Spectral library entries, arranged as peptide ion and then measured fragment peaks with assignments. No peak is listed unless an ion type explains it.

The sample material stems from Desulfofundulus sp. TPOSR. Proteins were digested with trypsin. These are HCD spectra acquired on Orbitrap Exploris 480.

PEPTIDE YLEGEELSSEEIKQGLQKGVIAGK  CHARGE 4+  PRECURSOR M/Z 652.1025
102.06 → 16 [immonium E]
129.10 → 21 [y1-H2O]
136.08 → 100 [immonium Y]
143.12 → 7 [internal-GL-CO]
159.08 → 9 [internal-EG-CO]
171.11 → 7 [internal-GL]
173.13 → 9 [internal-LS-CO]
187.07 → 19 [internal-EG]
201.12 → 7 [internal-LS]
204.14 → 7 [y2]
215.14 → 13 [internal-LE-CO]
243.14 → 7 [internal-LE]
249.16 → 98 [a2]
275.17 → 7 [y3]
277.16 → 28 [b2]
298.10 → 11 [internal-EGE-H2O]
316.11 → 18 [internal-EGE]
544.35 → 9 [y6]
591.34 → 8 [y17³⁺]
613.89 → 9 [y12²⁺]
670.43 → 10 [y13²⁺]
672.05 → 7 [y19³⁺]
734.07 → 20 [y21³⁺]
777.09 → 18 [y22³⁺]
799.47 → 12 [y15²⁺]
814.77 → 7 [y23³⁺]
842.99 → 25 [y16²⁺]
886.51 → 77 [y17²⁺]
943.04 → 29 [y18²⁺]
1007.57 → 15 [y19²⁺]
1098.69 → 7 [y11]
1100.60 → 15 [y21²⁺]
ID confidence: 0.99

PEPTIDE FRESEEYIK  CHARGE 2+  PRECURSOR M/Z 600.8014
102.06 → 4 [immonium E]
120.08 → 5 [immonium F]
129.10 → 29 [y1-H2O]
130.09 → 32 [y1-NH3]
136.08 → 45 [immonium Y]
147.11 → 54 [y1]
242.19 → 3 [y2-H2O]
249.16 → 3 [internal-YI-CO]
260.20 → 20 [y2]
277.16 → 1 [internal-YI]
287.15 → 5 [b2-NH3]
304.18 → 2 [b2]
389.67 → 6 [b6²⁺]
423.26 → 8 [y3]
471.20 → 3 [b7²⁺]
520.25 → 1 [b4]
534.29 → 1 [y4-H2O]
552.31 → 4 [y4]
592.29 → 6 [precursor-NH3²⁺]
621.30 → 2 [a5]
649.30 → 13 [b5]
750.35 → 6 [a6]
761.32 → 2 [b6-NH3]
778.34 → 82 [b6]
879.42 → 1 [y7-H2O]
897.42 → 6 [y7]
913.41 → 18 [a7]
924.38 → 2 [b7-NH3]
941.40 → 100 [b7]
1026.49 → 38 [a8]
1054.49 → 43 [b8]
ID confidence: 0.99

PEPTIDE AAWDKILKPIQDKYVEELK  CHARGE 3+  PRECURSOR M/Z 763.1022
102.06 → 8 [immonium E]
115.09 → 17 [a2]
129.10 → 100 [y1-H2O]
130.09 → 12 [y1-NH3]
136.08 → 8 [immonium Y]
143.08 → 11 [b2]
147.11 → 33 [y1]
159.09 → 50 [immonium W]
242.19 → 7 [y2-H2O]
244.13 → 11 [internal-DK]
260.20 → 32 [y2]
302.12 → 17 [internal-WD]
389.24 → 8 [y3]
430.21 → 11 [internal-WDK]
444.19 → 16 [b4]
470.30 → 7 [internal-DKIL]
518.29 → 7 [y4]
572.28 → 7 [b5]
681.37 → 42 [y11²⁺]
685.37 → 29 [b6]
690.39 → 8 [b12²⁺]
690.89 → 8 [b12²⁺ iso1]
715.74 → 36 [y17³⁺]
739.42 → 12 [y18³⁺]
745.42 → 20 [y12²⁺]
757.09 → 8 [precursor-H2O³⁺]
757.43 → 20 [precursor-NH3³⁺]
780.42 → 18 [y6]
798.45 → 20 [b7]
801.96 → 17 [y13²⁺]
802.46 → 19 [y13²⁺ iso1]
858.51 → 23 [y14²⁺]
908.52 → 16 [y7]
922.57 → 17 [y15²⁺]
926.55 → 11 [b8]
980.06 → 27 [y16²⁺]
1005.53 → 7 [y8-H2O]
1014.55 → 19 [b17²⁺]
1023.55 → 17 [y8]
1071.11 → 8 [b18²⁺]
1073.10 → 9 [y17²⁺]
1151.60 → 12 [y9]
1361.75 → 24 [y11]
ID confidence: 0.99

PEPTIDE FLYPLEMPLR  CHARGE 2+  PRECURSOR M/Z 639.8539
120.08 → 21 [immonium F]
136.08 → 32 [immonium Y]
175.12 → 8 [y1]
183.15 → 5 [internal-PL-CO]
211.15 → 6 [internal-PL]
233.17 → 38 [a2]
261.16 → 37 [b2]
368.23 → 4 [y3-NH3]
385.26 → 6 [y3]
428.24 → 25 [y7²⁺]
509.78 → 19 [y8²⁺]
516.30 → 16 [y4]
645.34 → 16 [y5]
758.42 → 15 [y6]
855.48 → 100 [y7]
1018.54 → 29 [y8]
ID confidence: 0.99

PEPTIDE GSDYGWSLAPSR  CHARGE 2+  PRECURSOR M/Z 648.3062
127.05 → 5 [b2-H2O]
136.08 → 37 [immonium Y]
159.09 → 15 [immonium W]
173.13 → 7 [internal-SL-CO]
175.12 → 10 [y1]
185.09 → 5 [internal-PS]
201.13 → 8 [internal-SL]
242.08 → 24 [b3-H2O]
260.09 → 17 [b3]
342.18 → 10 [y3-NH3]
359.20 → 42 [y3]
395.16 → 7 [a4]
407.17 → 4 [internal-YGW]
423.16 → 5 [b4]
430.24 → 44 [y4]
543.33 → 26 [y5]
630.36 → 100 [y6]
816.44 → 46 [y7]
873.46 → 96 [y8]
1036.53 → 18 [y9]
ID confidence: 0.99

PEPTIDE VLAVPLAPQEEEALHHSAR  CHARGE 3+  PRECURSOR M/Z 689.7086
110.07 → 9 [immonium H]
185.17 → 30 [a2]
213.16 → 52 [b2]
228.15 → 7 [y2-H2O]
282.18 → 23 [internal-PLA]
284.20 → 86 [b3]
333.19 → 10 [y3]
355.27 → 16 [a4]
383.27 → 7 [b4]
470.25 → 16 [y4]
607.31 → 20 [y5]
702.34 → 83 [y12²⁺]
737.86 → 38 [y13²⁺]
791.43 → 8 [y7]
794.40 → 8 [y14²⁺]
834.42 → 8 [y15-NH3²⁺]
842.93 → 100 [y15²⁺]
892.46 → 7 [y16²⁺]
920.47 → 7 [y8]
1049.52 → 6 [y9]
1178.56 → 8 [y10]
1403.68 → 33 [y12]
ID confidence: 0.99